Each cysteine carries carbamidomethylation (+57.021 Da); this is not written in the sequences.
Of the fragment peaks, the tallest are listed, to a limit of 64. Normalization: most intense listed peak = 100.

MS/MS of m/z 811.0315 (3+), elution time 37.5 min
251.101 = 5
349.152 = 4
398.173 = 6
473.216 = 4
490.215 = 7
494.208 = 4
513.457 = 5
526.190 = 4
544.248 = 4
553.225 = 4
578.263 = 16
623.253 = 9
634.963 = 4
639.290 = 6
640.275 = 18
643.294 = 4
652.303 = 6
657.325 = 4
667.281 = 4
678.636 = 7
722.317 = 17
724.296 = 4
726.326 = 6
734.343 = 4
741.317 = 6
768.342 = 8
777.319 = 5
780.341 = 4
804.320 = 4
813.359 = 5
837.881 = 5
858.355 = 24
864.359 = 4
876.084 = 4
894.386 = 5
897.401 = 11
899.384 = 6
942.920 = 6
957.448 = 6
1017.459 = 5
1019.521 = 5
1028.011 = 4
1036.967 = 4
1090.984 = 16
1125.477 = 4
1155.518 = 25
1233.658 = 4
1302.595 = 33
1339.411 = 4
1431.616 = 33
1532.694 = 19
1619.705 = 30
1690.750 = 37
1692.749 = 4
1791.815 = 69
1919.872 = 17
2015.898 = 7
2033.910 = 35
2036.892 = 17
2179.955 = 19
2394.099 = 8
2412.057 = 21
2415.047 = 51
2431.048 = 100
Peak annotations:
858.355 y8
1155.518 y11 +PTV
578.263 y11^2+
1302.595 y12 +F
1431.616 y13 +E
1532.694 y14 +T
1619.705 y15 +S
1690.750 y16 +A
1791.815 y17 +T
1919.872 y18 +Q
2033.910 y19 +N
1017.459 y19^2+
678.636 y19^3+
1090.984 y20^2+ +F
251.101 b2 +SY
398.173 b3 +F
640.275 b5 +NQ
741.317 b6 +T
899.384 b8 +AS
643.294 y12-17^2+
2015.898 y19-18
494.208 b4-18
623.253 b5-17
724.296 b6-17
Peptide: SYFNQTASTEFPTVGGHDAMDR
Posterior probability: 99%
PTMs: none
Formula: C104H151N29O37S
Matched intensity: 53%
Protein match: Outer membrane protein beta-barrel domain-containing protein (BKM63_07515, A0A1J7CAI1)
Residues: 35-56
Organism: Flavobacterium johnsoniae
Neutral mass: 2430.073 Da
Specificity: one end was not made by the enzyme
Order not fixed by the main ion series: S1-Y2, P12-V14, G15-R22

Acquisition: The sample originates from Flavobacterium johnsoniae. The peptides result from digestion with trypsin. The instrument was timsTOF Pro.